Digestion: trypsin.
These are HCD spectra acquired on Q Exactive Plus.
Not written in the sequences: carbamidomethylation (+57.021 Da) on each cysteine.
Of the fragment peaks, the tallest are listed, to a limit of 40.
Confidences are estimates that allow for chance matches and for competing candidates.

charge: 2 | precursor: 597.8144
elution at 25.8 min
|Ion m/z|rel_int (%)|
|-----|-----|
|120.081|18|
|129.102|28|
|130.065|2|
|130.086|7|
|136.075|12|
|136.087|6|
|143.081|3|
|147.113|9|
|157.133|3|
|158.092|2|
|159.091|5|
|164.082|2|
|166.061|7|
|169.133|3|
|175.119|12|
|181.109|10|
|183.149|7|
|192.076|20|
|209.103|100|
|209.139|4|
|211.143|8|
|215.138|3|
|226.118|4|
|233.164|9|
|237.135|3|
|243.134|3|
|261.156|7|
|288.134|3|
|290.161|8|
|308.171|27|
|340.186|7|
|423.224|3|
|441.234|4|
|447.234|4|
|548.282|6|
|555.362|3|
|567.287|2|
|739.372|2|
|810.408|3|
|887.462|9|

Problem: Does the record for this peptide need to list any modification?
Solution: No, none.

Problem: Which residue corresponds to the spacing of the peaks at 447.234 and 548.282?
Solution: A gap of 101.048 fits threonine (T), residue mass 101.048.

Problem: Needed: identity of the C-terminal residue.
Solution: Lysine (K)

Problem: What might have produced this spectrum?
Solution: AHVPLETWNK
Estimated confidence: 99%

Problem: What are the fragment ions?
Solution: 129.102 -> y1-H2O; 130.086 -> y1-NH3; 147.113 -> y1; 159.091 -> imm. W; 181.109 -> a2; 183.149 -> PL-CO internal; 209.103 -> b2; 209.139 -> HV-CO internal; 211.143 -> PL internal; 215.138 -> LE-CO internal; 237.135 -> HV internal; 243.134 -> LE internal; 261.156 -> y2; 288.134 -> TW internal; 290.161 -> b3-H2O; 308.171 -> b3; 340.186 -> PLE internal; 441.234 -> PLET internal; 447.234 -> y3; 548.282 -> y4; 887.462 -> y7